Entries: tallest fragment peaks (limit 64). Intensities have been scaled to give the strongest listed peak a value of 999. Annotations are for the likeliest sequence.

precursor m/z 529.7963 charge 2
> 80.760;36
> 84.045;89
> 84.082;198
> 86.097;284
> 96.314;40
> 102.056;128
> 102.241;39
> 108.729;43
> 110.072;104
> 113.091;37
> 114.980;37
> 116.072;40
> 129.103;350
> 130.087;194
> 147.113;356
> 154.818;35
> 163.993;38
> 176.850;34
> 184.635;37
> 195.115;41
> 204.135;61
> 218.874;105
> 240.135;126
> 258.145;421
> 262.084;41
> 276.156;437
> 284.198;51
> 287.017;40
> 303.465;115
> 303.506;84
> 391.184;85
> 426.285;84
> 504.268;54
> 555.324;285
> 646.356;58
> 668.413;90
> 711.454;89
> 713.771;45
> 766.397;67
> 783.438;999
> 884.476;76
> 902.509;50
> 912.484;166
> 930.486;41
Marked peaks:
immonium E-H2O 84.045
immonium K-NH3 84.082
immonium L/I 86.097
immonium E 102.056
y(1)-H2O+ 129.103
y(1)-NH3+ 130.087
y(1)+ 147.113
y(2)-H2O+ 258.145
y(2)+ 276.156
y(3)+ 391.184
b(4)+ 426.285
y(4)+ 504.268
b(5)+ 555.324
b(6)+ 668.413
b(7)+ 783.438
y(8)-H2O+ 884.476
b(8)+ 912.484
Candidates:
- RAVVELDEK [almost certain]
Precursor mass error: +1.2 ppm
Matched intensity: 74%
Protein match: LD45860p (REG, Q9V3P3)
Species: Drosophila melanogaster
Precursor neutral mass: 1057.578 Da

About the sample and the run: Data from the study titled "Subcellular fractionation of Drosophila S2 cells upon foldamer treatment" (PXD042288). The biological material was derived from Drosophila melanogaster. Experimental condition: material: cultured cells; medium: Schneider's Drosophila medium; time: 48 h. enzyme=trypsin. The instrument was Q Exactive HF, and the fragmentation method was HCD.